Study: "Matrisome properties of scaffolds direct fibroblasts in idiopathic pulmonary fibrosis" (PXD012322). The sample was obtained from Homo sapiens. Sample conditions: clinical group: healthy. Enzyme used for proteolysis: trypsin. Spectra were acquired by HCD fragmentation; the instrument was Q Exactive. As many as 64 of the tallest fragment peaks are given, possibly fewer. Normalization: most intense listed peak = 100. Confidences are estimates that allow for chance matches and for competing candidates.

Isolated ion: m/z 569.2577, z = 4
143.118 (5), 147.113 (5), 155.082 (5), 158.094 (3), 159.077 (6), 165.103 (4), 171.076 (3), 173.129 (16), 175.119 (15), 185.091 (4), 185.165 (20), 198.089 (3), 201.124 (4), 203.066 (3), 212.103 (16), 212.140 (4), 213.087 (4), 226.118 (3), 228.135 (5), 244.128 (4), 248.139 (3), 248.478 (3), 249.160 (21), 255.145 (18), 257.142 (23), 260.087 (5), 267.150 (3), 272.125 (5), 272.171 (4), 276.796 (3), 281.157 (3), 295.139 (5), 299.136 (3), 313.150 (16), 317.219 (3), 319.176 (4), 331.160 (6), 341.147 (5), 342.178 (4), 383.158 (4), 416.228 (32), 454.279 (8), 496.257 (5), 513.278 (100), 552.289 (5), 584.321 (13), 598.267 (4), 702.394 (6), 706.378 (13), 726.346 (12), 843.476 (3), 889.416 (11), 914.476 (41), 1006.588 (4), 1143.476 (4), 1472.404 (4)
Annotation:
y1 +R	175.119
y2 +P	272.171
y4 +GS	416.228
y5 +P	513.278
y5++	257.142
y6 +A	584.321
b2 +IN	228.135
b3 +N	342.178
y1-NH3	158.094
y2-NH3	255.145
y5-NH3	496.257
y5-H2O++	248.139
y7-H2O	726.346
internal PG	155.082
internal SA	159.077
internal SP	185.091
internal APG	226.118
internal APGS	313.150
Peptide matches: {"INNC[+57.0215]KFDEFFSAGC[+57.0215]APGSPR": "probable"}
Modifications: carbamidomethylation on C4 and carbamidomethylation on C14 | Elemental formula: C98H144N28O31S2 | Intensity explained: 50% | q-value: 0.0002 | Protein match: Serotransferrin (TF, Q29443) | Observed mass: 2273.002 Da